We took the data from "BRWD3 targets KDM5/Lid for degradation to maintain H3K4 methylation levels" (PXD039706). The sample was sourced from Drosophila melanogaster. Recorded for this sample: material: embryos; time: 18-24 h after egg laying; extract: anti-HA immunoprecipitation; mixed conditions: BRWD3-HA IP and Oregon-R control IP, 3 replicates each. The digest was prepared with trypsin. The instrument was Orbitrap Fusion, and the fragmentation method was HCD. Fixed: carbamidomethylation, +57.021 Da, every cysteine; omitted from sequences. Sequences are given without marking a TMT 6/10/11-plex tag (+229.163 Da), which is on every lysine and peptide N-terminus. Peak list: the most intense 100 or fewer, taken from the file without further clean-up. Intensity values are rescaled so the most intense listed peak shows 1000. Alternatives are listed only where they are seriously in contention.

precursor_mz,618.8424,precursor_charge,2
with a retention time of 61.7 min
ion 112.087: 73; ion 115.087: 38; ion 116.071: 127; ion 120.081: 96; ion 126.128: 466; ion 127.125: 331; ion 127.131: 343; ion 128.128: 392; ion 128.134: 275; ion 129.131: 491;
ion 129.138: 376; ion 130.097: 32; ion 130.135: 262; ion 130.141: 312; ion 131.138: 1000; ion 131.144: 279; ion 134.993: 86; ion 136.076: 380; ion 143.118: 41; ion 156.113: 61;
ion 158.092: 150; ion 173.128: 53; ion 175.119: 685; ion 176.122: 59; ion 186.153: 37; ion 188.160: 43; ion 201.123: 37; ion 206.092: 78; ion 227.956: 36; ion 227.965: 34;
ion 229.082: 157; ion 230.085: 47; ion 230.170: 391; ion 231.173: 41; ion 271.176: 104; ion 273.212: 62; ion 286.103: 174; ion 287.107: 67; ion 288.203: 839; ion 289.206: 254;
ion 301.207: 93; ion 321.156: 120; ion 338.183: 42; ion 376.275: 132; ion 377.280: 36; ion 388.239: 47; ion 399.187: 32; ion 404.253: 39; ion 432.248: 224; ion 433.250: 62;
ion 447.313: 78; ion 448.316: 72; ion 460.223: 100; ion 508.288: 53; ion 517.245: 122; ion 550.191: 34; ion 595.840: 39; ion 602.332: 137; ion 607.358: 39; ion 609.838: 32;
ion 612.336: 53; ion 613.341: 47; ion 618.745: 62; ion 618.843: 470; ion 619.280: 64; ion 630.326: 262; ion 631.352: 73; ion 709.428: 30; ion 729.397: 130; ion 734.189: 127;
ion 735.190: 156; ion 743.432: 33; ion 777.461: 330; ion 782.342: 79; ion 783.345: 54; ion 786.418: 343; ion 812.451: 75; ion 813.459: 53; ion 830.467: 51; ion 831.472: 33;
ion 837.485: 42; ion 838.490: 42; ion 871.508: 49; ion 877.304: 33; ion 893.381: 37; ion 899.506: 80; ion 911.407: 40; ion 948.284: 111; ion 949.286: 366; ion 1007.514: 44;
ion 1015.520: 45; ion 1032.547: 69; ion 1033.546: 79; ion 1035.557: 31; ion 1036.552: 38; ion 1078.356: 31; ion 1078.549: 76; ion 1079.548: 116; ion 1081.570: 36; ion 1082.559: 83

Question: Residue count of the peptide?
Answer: A total of 9 residues.

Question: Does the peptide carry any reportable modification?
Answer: Yes, the peptide bears formylation on S1.

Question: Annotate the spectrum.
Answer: 112.087 [imm(R-NH3)] | 126.128 [reporter] | 127.125 [reporter] | 127.131 [reporter] | 128.128 [reporter] | 128.134 [reporter] | 129.131 [reporter] | 129.138 [reporter] | 130.135 [reporter] | 130.141 [reporter] | 131.138 [reporter] | 131.144 [reporter] | 136.076 [imm(Y)] | 158.092 [y1-NH3] | 175.119 [y1] | 176.122 [y1 isotope] | 230.170 [cleaved tag] | 231.173 [cleaved tag isotope] | 321.156 [y2-NH3] | 338.183 [y2] | 460.223 [b2] | 508.288 [y4] | 517.245 [b3] | 602.332 [a4] | 607.358 [y5] | 609.838 [precursor-H2O 2+] | 618.843 [precursor 2+] | 630.326 [b4] | 729.397 [b5] | 777.461 [y7] | 786.418 [b6] | 871.508 [a7] | 899.506 [b7]

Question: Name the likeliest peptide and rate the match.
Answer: S(fo)DGIVGLYR (probable)

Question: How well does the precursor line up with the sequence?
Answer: The theoretical value, m/z 618.8429, yields a relative error of -0.8 ppm.

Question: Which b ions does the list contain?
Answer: b2, b3, b4, b5, b6 and b7.

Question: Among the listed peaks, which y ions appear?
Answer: y1, y2, y4, y5 and y7.

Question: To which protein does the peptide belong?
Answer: ADP,ATP carrier protein (sesB, Q26365), residues 181 to 189.